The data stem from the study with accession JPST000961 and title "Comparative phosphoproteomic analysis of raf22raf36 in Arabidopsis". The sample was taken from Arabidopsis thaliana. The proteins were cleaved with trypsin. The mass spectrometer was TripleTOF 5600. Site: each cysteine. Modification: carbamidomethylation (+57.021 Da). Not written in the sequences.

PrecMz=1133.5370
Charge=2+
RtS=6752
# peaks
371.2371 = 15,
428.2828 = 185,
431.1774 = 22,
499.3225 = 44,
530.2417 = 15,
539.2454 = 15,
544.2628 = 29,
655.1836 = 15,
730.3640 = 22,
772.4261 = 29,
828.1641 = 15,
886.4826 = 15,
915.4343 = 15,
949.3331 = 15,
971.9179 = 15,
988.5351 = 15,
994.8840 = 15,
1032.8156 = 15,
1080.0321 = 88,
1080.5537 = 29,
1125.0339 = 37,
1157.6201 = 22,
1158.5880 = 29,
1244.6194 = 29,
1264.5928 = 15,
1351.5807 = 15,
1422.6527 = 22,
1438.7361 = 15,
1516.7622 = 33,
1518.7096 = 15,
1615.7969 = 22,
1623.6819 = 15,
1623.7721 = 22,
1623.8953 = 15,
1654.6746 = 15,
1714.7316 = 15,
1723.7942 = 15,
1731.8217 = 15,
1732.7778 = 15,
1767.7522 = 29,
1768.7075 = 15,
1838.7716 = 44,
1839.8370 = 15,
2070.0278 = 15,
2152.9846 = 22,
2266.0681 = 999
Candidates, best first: unknown
Measured neutral mass: 2265.059 Da